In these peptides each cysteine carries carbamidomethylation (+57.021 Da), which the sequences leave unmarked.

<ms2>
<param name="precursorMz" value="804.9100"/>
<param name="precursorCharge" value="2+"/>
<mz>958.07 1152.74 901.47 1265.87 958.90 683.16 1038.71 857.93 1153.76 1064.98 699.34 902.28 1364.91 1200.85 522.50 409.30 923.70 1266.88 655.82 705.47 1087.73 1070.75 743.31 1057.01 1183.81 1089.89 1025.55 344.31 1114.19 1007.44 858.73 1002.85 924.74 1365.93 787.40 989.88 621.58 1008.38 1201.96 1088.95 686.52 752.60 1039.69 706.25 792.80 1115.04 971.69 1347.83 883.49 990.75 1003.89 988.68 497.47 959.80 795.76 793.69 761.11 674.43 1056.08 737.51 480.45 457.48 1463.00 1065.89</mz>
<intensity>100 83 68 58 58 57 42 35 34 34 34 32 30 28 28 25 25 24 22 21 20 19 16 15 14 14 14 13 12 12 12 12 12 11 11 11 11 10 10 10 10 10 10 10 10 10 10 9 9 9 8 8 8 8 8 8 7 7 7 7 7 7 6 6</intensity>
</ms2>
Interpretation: MIVLNDGNMVIFDK (0.99)
Formula: C71H117N17O21S2
Monoisotopic mass: 1607.8051 Da
Species: Selaginella moellendorffii
Neutral mass: 1607.805 Da
Residues whose order the peaks leave open: M1-I2, G7-N8
Fragment matches: 1152.74 y10, 1265.87 y11, 683.16 y12^2, 1038.71 y9, 1153.76 y10 iso1, 1364.91 y12, 1200.85 b11, 522.50 y4, 409.30 y3, 923.70 y8, 1266.88 y11 iso1, 1087.73 b10, 1070.75 b10-NH3, 1183.81 b11-NH3, 344.31 b3, 924.74 y8 iso1, 1365.93 y12 iso1, 621.58 y5, 1201.96 b11 iso1, 686.52 b6, 752.60 y6, 1039.69 y9 iso1, 971.69 b9-NH3, 1347.83 b12, 988.68 b9, 457.48 b4, 1463.00 b13

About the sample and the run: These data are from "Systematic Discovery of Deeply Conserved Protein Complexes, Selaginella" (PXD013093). Organism: Selaginella moellendorffii. Experimental condition: run type: fraction series; material: green tissue; extract: native protein extract, size exclusion chromatography; fraction: SEC fraction 30. The proteins were cleaved with trypsin. Run on Orbitrap Fusion Lumos. Expect fragment mass errors of up to 0.5 m/z.